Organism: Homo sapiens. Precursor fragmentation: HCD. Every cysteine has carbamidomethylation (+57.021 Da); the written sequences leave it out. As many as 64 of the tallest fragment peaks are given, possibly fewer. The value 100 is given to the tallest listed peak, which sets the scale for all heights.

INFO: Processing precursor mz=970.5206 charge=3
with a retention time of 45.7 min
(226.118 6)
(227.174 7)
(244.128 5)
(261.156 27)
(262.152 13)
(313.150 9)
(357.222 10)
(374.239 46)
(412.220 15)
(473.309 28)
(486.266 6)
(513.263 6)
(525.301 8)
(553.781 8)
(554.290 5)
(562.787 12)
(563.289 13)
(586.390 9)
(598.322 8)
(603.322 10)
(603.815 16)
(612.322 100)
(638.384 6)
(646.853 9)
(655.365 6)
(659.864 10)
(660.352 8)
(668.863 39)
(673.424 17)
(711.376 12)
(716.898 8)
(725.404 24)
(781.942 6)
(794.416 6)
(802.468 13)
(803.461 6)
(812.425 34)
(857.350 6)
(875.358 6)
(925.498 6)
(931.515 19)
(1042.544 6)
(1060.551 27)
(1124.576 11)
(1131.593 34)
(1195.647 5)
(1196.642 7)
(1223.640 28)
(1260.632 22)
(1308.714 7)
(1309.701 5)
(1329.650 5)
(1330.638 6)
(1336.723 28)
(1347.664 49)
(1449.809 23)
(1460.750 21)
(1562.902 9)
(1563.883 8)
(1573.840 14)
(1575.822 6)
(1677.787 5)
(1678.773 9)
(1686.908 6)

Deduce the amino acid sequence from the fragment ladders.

The precursor at m/z 970.5206 with charge 3+ has a neutral mass of 2908.540 Da.

y series, C-terminal end first, starting from the mass of water plus a proton (19.018):
y2 261.156: +242.138 = a gap consistent with E + L/I, or K + N
y3 374.239: +113.083 = L/I
y4 473.309: +99.070 = V
y5 586.390: +113.081 = L/I
y6 673.424: +87.034 = S
y7 802.468: +129.044 = E
y8 931.515: +129.047 = E
y9 1060.551: +129.036 = E
y10 1131.593: +71.042 = A
y11 1260.632: +129.039 = E
y12 1347.664: +87.032 = S
y13 1460.750: +113.086 = L/I
y14 1573.840: +113.090 = L/I
y15 1686.908: +113.068 = L/I
Subtracting the last y ion from MH+: 1222.64 = unidentified residues

The b ions, taken from the N-terminus, build up from a proton (1.007):
b ion 357.222: +356.215 = unidentified residues
b ion 486.266: +129.044 = E
b ion 711.376: +225.110 = a gap consistent with P + Q
b ion 812.425: +101.049 = T
b ion 1124.576: +312.151 = unidentified residues
b ion 1223.640: +99.064 = V
b ion 1336.723: +113.083 = L/I
b ion 1449.809: +113.086 = L/I
b ion 1562.902: +113.093 = L/I

Putting the steps together: [gap 356.215]E[gap 225.110]T[gap 312.151]VLLLSEAEEESLVL[gap 242.138]. This is not a full sequence. L = Leu or Ile.

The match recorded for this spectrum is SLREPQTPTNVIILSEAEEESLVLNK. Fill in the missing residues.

356.215: SLR, 356.217 by calculation
225.110: PQ, 225.111 by calculation
312.151: PTN, 312.143 by calculation
242.138: NK, 242.138 by calculation
Its calculated mass is 2908.539 Da, and the precursor gives 2908.540.

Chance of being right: 99%
Matched peaks: 226.118: internal-PQ, 227.174: internal-II, 244.128: y2-17, 261.156: y2, 313.150: internal-PTN, 357.222: b3, 374.239: y3, 412.220: internal-PTNV, 473.309: y4, 486.266: b4, 525.301: internal-PTNVI, 553.781: b10-18^2+, 562.787: b10^2+, 563.289: b10^2+ M+1, 586.390: y5, 603.322: b11-18^2+, 603.815: b11-17^2+, 612.322: b11^2+, 638.384: internal-PTNVII, 659.864: b12-18^2+, 660.352: b12-17^2+, 668.863: b12^2+, 673.424: y6, 711.376: b6, 716.898: b13-17^2+, 725.404: b13^2+, 781.942: b14^2+, 794.416: b7-18, 802.468: y7, 812.425: b7, 925.498: b17^2+, 931.515: y8, 1042.544: y9-18, 1060.551: y9, 1124.576: b10, 1131.593: y10, 1195.647: a11, 1196.642: a11 M+1, 1223.640: b11, 1260.632: y11, 1329.650: y12-18, 1330.638: y12-17, 1336.723: b12, 1347.664: y12, 1449.809: b13, 1460.750: y13, 1562.902: b14, 1573.840: y14, 1686.908: y15